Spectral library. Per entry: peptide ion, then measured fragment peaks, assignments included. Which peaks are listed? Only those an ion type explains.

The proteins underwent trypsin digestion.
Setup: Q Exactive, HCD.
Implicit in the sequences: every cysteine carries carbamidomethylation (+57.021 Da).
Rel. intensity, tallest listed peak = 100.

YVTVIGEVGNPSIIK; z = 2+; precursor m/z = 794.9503
129.1022	11	y1-H2O
130.0861	6	y1-NH3
136.0757	73	immonium Y
147.1129	11	y1
173.1285	36	VT-CO internal
183.1130	8	VT-H2O internal
201.1233	38	VT internal
235.1439	82	a2
260.1967	13	y2
263.1389	61	b2
280.1657	8	PSI-H2O internal
296.1974	5	TVI-H2O internal
298.1758	14	PSI internal
300.1552	7	IGE internal
314.2063	9	TVI internal
346.1759	100	b3-H2O
364.1866	48	b3
411.2625	7	PSII internal
435.2596	10	a4
445.2437	38	b4-H2O
463.2562	11	b4
557.3654	58	y5
671.4096	8	y6
728.4295	32	y7
827.4951	18	y8
956.5406	11	y9
1013.5612	94	y10
1126.6453	49	y11
1225.7133	9	y12
1326.7573	11	y13
How sure: 0.99

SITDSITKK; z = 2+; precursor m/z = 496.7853
129.1026	39	y1-H2O
130.0865	7	y1-NH3
147.1127	10	y1
173.1289	100	a2
183.1136	7	b2-H2O
201.1243	13	b2
304.1157	5	TDS internal
376.2575	7	y3
576.3720	12	y5
691.3999	6	y6
792.4484	31	y7
How sure: 0.99

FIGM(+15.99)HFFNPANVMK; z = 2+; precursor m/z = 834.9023
120.0811	71	immonium F
129.1025	100	y1-H2O
130.0863	41	y1-NH3
147.1130	81	y1
169.0972	24	PA internal
186.1239	25	NV-CO internal
214.1190	17	NV internal
233.1649	81	a2
261.1587	21	b2
278.1534	88	y2
283.1404	55	NPA internal
285.1339	18	HF internal
318.1815	50	b3
377.2224	24	y3
382.2100	26	PANV internal
491.2652	22	y4
538.2789	19	b5-CH4SO
574.2799	20	a5
602.2778	16	b5
602.8033	16	y10++
659.3571	77	y6
685.3475	23	b6-CH4SO
749.3445	16	b6
773.3999	17	y7
920.4601	38	y8
946.4619	42	b8-CH4SO
1010.4545	56	b8
1067.5371	52	y9
1204.6016	20	y10
1228.5835	17	b11-CH4SO
1327.6593	15	b12-CH4SO
How sure: 0.99

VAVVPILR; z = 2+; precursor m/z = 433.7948
143.1180	39	a2
158.0923	6	y1-NH3
169.1337	8	VP-CO internal
171.1129	61	b2
171.1491	15	VV-CO internal
175.1192	29	y1
183.1493	14	PI-CO internal
197.1282	5	VP internal
199.1442	5	VV internal
199.1802	5	IL-CO internal
211.1443	9	PI internal
227.1753	3	IL internal
249.6735	11	y4++
270.1809	26	b3
271.1774	9	y2-NH3
288.2032	8	y2
324.2277	5	PIL internal
401.2883	6	y3
481.3136	14	y4-NH3
498.3401	100	y4
597.4084	33	y5
696.4768	41	y6
767.5136	21	y7
How sure: 0.99

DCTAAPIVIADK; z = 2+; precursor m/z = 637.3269
129.1024	51	y1-H2O
130.0865	20	y1-NH3
147.1129	32	y1
183.1493	41	PI-CO internal
211.1441	45	PI internal
248.0696	19	a2
262.1396	17	y2
276.0650	41	b2
310.2124	65	PIV internal
333.1769	35	y3
359.1023	33	b3-H2O
377.1118	14	b3
378.2379	15	y7++
381.2498	25	APIV internal
423.2970	20	PIVI internal
430.1397	23	b4-H2O
446.2611	53	y4
494.3328	23	PIVIA internal
545.3297	30	y5
609.3608	14	PIVIAD internal
755.4661	100	y7
826.5041	36	y8
897.5419	35	y9
998.5896	38	y10
How sure: 0.99